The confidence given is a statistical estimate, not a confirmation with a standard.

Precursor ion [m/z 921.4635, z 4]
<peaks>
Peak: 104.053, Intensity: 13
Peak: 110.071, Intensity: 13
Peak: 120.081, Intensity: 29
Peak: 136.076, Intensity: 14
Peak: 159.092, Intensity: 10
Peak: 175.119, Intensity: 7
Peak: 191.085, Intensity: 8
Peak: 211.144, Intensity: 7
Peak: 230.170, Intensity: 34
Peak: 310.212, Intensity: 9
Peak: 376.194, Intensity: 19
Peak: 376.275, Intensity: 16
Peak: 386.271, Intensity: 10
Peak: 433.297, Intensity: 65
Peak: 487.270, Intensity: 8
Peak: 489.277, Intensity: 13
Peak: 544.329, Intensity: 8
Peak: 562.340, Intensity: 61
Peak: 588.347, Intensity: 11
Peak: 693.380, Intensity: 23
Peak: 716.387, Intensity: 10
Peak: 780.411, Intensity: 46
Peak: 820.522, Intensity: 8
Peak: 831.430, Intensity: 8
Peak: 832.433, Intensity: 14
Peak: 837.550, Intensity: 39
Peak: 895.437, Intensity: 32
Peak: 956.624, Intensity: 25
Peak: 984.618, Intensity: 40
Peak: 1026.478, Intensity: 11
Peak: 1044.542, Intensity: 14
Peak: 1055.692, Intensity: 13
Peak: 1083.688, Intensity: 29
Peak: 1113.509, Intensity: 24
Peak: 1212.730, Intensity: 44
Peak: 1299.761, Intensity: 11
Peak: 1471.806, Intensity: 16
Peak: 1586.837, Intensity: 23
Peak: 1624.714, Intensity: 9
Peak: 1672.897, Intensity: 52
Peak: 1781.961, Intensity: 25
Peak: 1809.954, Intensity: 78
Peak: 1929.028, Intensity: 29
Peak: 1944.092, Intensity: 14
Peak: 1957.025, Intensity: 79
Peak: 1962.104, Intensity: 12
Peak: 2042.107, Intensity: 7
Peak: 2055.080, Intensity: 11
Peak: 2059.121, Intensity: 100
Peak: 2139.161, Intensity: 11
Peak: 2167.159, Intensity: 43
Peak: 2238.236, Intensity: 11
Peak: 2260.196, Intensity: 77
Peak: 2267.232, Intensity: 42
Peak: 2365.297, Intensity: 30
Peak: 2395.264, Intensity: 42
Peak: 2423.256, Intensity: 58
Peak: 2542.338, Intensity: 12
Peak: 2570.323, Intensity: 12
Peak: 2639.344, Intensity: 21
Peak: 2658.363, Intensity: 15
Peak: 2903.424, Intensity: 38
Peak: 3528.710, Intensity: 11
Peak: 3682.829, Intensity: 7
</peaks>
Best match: [TMT6plex]-RPIIQFVESGDDK[TMT6plex]N[Deamidated]SNYFSMDSMEGK[TMT6plex] [70%]; or [TMT6plex]-RPIIQFVESGDDK[TMT6plex]NSN[Deamidated]YFSMDSMEGK[TMT6plex] [25%]
Positional isomers that this scan does not fully resolve.
Species: Homo sapiens
Measured neutral mass: 3681.825 Da
Peak annotations for the first candidate: 376.275 [y1] | 433.297 [y2] | 562.340 [y3] | 693.380 [y4] | 780.411 [y5] | 895.437 [y6] | 1026.478 [y7] | 1113.509 [y8] | 1624.714 [y12] | 386.271 [b1] | 837.550 [b5] | 984.618 [b6] | 1083.688 [b7] | 1212.730 [b8] | 1299.761 [b9] | 1471.806 [b11] | 1586.837 [b12] | 1944.092 [b13] | 2059.121 [b14] | 2260.196 [b16] | 2423.256 [b17] | 2570.323 [b18] | 2903.424 [b21] | 544.329 [y3-H2O] | 820.522 [b5-NH3] | 2042.107 [b14-NH3] | 2639.344 [b19-H2O] | 956.624 [a6] | 1055.692 [a7] | 2395.264 [a17] | 2542.338 [a18] | 3682.829 [precursor] | 211.144 [internal PI] | 104.053 [imm(M)] | 120.081 [imm(F)] | 136.076 [imm(Y)] | 230.170 [tag ion]

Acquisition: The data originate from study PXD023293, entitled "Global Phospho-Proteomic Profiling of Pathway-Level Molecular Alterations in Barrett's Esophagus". Source species: Homo sapiens. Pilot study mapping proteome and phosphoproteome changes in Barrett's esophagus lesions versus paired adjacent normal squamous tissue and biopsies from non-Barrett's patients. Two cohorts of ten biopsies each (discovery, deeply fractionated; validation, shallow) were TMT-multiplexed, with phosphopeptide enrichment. The sample: material: esophageal biopsy; multiplexed: Barrett's esophagus, paired adjacent normal and non-Barrett's control biopsies. Protease for the digest: trypsin. Mass spectrometer used: Q Exactive HF-X. Fragment m/z values are singly charged equivalents where a charge could be assigned, and as recorded otherwise.